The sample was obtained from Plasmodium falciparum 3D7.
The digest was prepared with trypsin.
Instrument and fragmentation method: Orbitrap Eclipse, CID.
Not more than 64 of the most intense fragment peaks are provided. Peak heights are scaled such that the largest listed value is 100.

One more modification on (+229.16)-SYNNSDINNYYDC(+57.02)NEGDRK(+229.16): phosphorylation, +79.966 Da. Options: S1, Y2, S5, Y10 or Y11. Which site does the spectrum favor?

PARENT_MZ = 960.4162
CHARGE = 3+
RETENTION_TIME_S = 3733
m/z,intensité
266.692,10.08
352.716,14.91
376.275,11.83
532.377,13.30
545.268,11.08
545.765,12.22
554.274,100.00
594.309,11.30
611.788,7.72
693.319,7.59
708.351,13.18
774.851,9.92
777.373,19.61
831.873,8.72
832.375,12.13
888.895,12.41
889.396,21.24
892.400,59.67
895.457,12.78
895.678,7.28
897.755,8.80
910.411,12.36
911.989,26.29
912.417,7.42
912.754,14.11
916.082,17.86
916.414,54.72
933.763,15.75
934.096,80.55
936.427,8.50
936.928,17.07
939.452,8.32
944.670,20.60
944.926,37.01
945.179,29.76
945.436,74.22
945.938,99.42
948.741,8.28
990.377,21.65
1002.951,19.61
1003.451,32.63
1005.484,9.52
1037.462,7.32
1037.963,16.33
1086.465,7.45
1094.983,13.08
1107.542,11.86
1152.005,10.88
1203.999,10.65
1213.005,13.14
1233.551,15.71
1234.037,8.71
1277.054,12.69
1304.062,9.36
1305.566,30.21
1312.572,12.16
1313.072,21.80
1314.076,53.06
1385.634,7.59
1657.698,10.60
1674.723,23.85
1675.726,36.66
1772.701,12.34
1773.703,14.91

S5 carries the modification: (+229.16)-SYNNS(+79.97)DINNYYDC(+57.02)NEGDRK(+229.16). S5 accounts for b3 at 594.309 and b4 at 708.351, which Y2 cannot do. A fit to b3 at 594.309 and b4 at 708.351 is obtained with S5 and not with S1. The evidence from y13++ at 945.436, b6 at 990.377 and y14++ at 1002.951 fits S5 and not Y10.

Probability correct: 0.99
Ion assignments: 554.27 y7++ | 945.94 y13++ iso1 | 945.44 y13++ | 892.40 b6-H3PO4 | 1675.73 b12-H3PO4 iso1 | 1003.45 y14++ iso1 | 1674.72 b12-H3PO4 | 990.38 b6 | 889.40 y12++ iso1 | 777.37 b5-H3PO4 | 1002.95 y14++ | 936.93 y13-NH3++ | 1037.96 y15-H3PO4++ iso1 | 352.72 y4++ | 1773.70 b12 iso1 | 532.38 y2 | 708.35 b4 | 888.90 y12++ | 1772.70 b12 | 545.77 y7-NH3++ | 832.38 y11++ iso1 | 1107.54 y7 | 376.28 y1 | 594.31 b3 | 545.27 y7-H2O++ | 266.69 y2++ | 774.85 y10++ | 1005.48 b7-H3PO4 | 831.87 y11++ | 936.43 y13-H2O++ | 611.79 y8++ | 693.32 y9++ | 1385.63 y9 | 1037.46 y15-H3PO4++